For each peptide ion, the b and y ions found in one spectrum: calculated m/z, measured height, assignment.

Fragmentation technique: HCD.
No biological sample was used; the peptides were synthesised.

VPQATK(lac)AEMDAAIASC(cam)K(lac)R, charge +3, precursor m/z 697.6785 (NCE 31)
175.119:73.2 = y1, 197.128:12.3 = b2, 311.652:9.1 = y4^2
325.187:6.9 = b3, 349.198:17.9 = b6^2, 375.235:16.9 = y2
384.716:5.1 = b7^2, 396.224:21.4 = b4, 449.237:35.5 = b8^2
474.750:0.8 = y8^2, 497.272:25.8 = b5, 514.758:16.6 = b9^2
572.271:52.5 = b10^2, 597.784:3.0 = y10^2, 607.790:39.5 = b11^2
622.298:5.3 = y4, 643.308:14.2 = b12^2, 735.369:8.0 = b14^2
768.425:56.3 = b7, 778.885:0.6 = b15^2, 848.406:3.3 = y14^2
858.900:0.9 = b16^2, 883.924:1.6 = y15^2, 897.468:100.0 = b8
1028.508:10.9 = b9, 1143.535:52.4 = b10, 1214.572:26.0 = b11
1285.609:37.3 = b12, 1398.693:0.8 = b13

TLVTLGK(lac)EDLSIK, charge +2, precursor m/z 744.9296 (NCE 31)
147.113:44.3 = y1, 215.139:100.0 = b2, 260.197:25.3 = y2
314.207:19.0 = b3, 347.229:21.4 = y3, 415.255:7.5 = b4
452.753:2.0 = y7^2, 460.313:17.9 = y4, 515.277:2.3 = b9^2
575.340:5.3 = y5, 588.330:5.5 = y10^2, 637.864:2.2 = y11^2
671.877:1.1 = b12^2, 704.383:14.6 = y6, 904.499:5.9 = y7
961.520:55.9 = y8, 1029.546:4.1 = b9, 1074.604:18.7 = y9
1175.652:35.5 = y10, 1274.720:8.7 = y11

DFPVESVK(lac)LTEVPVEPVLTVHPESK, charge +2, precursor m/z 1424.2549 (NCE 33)
234.145:16.7 = y2, 263.103:9.7 = b2, 360.155:22.6 = b3
459.224:17.7 = b4, 460.240:56.8 = y4, 588.266:22.6 = b5
597.299:37.7 = y5, 675.298:12.0 = b6, 696.367:10.8 = y6
797.415:17.8 = y7, 910.499:16.5 = y8, 974.483:20.3 = b8
1087.567:13.2 = b9, 1106.620:46.2 = y10, 1431.784:100.0 = y13
1530.853:18.6 = y14, 1760.943:14.6 = y16

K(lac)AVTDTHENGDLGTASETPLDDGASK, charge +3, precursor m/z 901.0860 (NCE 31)
147.113:15.8 = y1, 234.145:22.4 = y2, 272.160:48.5 = b2
305.182:4.7 = y3, 353.174:8.1 = y7^2, 362.203:21.8 = y4
371.229:47.9 = b3, 401.701:13.8 = y8^2, 472.277:12.4 = b4
477.230:27.6 = y5, 534.751:1.7 = b9^2, 563.262:3.2 = b10^2
587.304:11.3 = b5, 592.257:19.2 = y6, 620.776:28.0 = b11^2
677.318:6.5 = b12^2, 705.341:18.2 = y7, 705.828:6.0 = b13^2
756.352:10.9 = b14^2, 802.394:100.0 = y8, 817.381:6.2 = y17^2
825.410:4.9 = b7, 903.442:36.5 = y9, 954.453:2.4 = b8
1007.453:2.4 = y20^2, 1032.484:25.9 = y10, 1068.496:2.1 = b9
1119.516:33.0 = y11, 1190.554:14.2 = y12, 1199.038:2.3 = b23^2
1234.557:3.6 = b24^2, 1240.544:10.5 = b11, 1291.601:11.1 = y13
1353.628:14.4 = b12, 1410.650:8.0 = b13, 1633.755:2.1 = y17
1669.766:1.5 = b16

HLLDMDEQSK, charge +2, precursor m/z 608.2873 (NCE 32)
147.113:100.0 = y1, 234.145:42.3 = y2, 251.150:93.9 = b2
362.203:20.8 = y3, 364.234:8.3 = b3, 427.689:3.9 = b7^2
491.719:4.0 = b8^2, 606.273:15.0 = y5, 737.313:12.2 = y6
852.340:30.2 = y7, 854.371:11.1 = b7, 965.424:85.9 = y8
1069.462:8.6 = b9, 1078.509:23.1 = y9

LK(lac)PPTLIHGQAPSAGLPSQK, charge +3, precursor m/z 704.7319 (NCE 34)
147.113:15.5 = y1, 181.605:2.1 = y3^2, 275.171:7.7 = y2
314.207:44.7 = b2, 362.203:7.7 = y3, 442.745:10.2 = y9^2
459.256:89.8 = y4, 542.293:1.0 = y11^2, 629.362:12.3 = y6
639.333:5.1 = y13^2, 700.399:6.9 = y7, 787.431:9.8 = y8
802.941:2.1 = y16^2, 851.468:19.4 = y17^2, 884.484:38.3 = y9
899.994:100.0 = y18^2, 955.521:11.4 = y10, 1083.579:3.4 = y11
1140.601:20.7 = y12, 1277.660:24.6 = y13, 1390.744:5.2 = y14
1503.828:1.3 = y15, 1604.875:2.3 = y16, 1701.928:1.1 = y17

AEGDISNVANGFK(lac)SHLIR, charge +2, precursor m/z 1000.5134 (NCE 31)
175.119:60.0 = y1, 201.087:23.8 = b2, 258.108:9.7 = b3
288.203:19.1 = y2, 373.135:63.5 = b4, 401.287:25.3 = y3
486.219:18.3 = b5, 538.346:20.9 = y4, 572.317:3.5 = y9^2
573.251:10.1 = b6, 625.378:65.4 = y5, 657.370:21.1 = y11^2
687.294:2.8 = b7, 688.328:9.1 = b13^2, 714.391:15.2 = y12^2
757.907:57.2 = y13^2, 786.363:37.9 = b8, 814.449:11.6 = y14^2
825.494:34.2 = y6, 857.400:10.6 = b9, 871.963:0.9 = y15^2
900.474:24.1 = y16^2, 964.995:1.4 = y17^2, 971.443:5.9 = b10
972.562:7.8 = y7, 1028.464:0.8 = b11, 1029.584:36.1 = y8
1143.627:60.6 = y9, 1175.533:8.6 = b12, 1214.664:100.0 = y10
1313.732:21.9 = y11, 1375.649:1.2 = b13, 1427.775:42.0 = y12
1462.681:1.0 = b14, 1514.807:36.7 = y13, 1599.740:6.4 = b15
1712.824:2.7 = b16, 1825.908:4.7 = b17

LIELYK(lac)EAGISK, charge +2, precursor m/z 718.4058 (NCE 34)
147.113:34.6 = y1, 227.175:100.0 = b2, 234.145:43.9 = y2
347.229:7.2 = y3, 356.218:60.6 = b3, 404.250:36.5 = y4
475.287:46.2 = y5, 540.800:6.8 = y9^2, 604.330:57.7 = y6
804.446:68.8 = y7, 967.509:84.3 = y8, 1080.594:60.1 = y9
1209.636:91.5 = y10

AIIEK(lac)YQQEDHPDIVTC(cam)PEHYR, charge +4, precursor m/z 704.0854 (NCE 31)
175.119:47.5 = y1, 185.128:100.0 = b2, 238.124:1.0 = y3^2
298.213:26.9 = b3, 338.182:25.3 = y2, 351.172:27.6 = y5^2
392.194:47.5 = y9^3, 475.241:13.8 = y3, 481.711:4.2 = y7^2
547.258:21.0 = b13^3, 604.284:35.2 = y4, 627.371:1.0 = b5
701.337:96.5 = y5, 737.353:6.4 = b18^3, 780.367:7.3 = b19^3
796.362:1.8 = y18^3, 819.870:3.5 = y13^2, 820.384:3.3 = b13^2
839.376:3.3 = y19^3, 876.926:5.0 = b14^2, 918.493:7.3 = b7
1012.450:17.8 = y16^2, 1061.483:40.9 = y8, 1105.525:2.7 = b18^2
1170.047:3.2 = b19^2, 1174.567:0.9 = y9, 1175.594:1.9 = b9
1289.594:1.8 = y10, 1290.621:0.7 = b10, 1320.108:1.3 = b21^2
1427.680:1.0 = b11, 1524.733:1.4 = b12